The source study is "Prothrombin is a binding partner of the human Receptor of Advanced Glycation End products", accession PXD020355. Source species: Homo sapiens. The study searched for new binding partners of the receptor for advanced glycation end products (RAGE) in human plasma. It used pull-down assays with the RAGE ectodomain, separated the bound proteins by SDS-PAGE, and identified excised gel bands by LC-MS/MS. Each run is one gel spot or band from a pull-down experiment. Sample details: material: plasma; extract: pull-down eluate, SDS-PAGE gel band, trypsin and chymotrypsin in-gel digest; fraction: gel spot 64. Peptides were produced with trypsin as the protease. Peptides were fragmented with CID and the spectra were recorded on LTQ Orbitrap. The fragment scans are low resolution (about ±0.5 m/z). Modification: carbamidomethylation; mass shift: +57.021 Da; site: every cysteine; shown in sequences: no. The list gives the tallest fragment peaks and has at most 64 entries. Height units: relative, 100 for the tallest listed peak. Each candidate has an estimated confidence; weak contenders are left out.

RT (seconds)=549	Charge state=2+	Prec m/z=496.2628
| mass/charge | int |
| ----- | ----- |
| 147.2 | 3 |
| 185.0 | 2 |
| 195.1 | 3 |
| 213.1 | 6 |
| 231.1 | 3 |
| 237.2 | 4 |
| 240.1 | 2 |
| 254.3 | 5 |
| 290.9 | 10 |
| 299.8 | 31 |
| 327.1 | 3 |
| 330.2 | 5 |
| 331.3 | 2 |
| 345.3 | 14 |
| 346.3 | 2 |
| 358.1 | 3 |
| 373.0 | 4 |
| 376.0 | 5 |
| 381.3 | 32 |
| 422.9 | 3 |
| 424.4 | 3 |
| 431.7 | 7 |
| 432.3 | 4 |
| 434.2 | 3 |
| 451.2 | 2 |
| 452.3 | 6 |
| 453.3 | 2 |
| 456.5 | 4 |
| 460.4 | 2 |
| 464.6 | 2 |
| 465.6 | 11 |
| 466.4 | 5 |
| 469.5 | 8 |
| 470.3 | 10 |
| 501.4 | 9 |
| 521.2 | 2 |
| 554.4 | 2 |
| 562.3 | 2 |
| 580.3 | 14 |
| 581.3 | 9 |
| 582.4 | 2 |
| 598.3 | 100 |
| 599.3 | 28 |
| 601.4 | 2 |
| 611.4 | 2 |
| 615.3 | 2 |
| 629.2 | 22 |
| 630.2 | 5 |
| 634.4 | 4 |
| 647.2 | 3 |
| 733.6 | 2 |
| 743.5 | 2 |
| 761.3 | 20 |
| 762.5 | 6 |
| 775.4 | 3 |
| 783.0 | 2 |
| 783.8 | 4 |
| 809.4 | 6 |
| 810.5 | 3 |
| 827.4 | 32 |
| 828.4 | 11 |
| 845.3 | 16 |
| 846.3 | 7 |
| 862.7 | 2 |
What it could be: {"ETYPRPTK": "99%"}
Mods: none | Elemental formula: C44H70N12O14 | Error: -2.4 ppm | Intensity explained: 67% | Bond coverage: 5 of 7 | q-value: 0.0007 | Taxon: Homo sapiens | Precursor neutral mass: 990.511 Da | Termini: one end was not made by the enzyme
Labelled peaks: y1 (147.2), b2-H2O (213.1), y5-H2O^2+ (290.9), y5^2+ (299.8), y3-H2O (327.1), y3 (345.3), b3-H2O (376.0), y6^2+ (381.3), y4 (501.4), y5-H2O (580.3), y5 (598.3), y5 13C (599.3), b5-H2O (629.2), b5 (647.2), y6 (761.3), y6 13C (762.5), b7-H2O (827.4), b7 (845.3), b7 13C (846.3)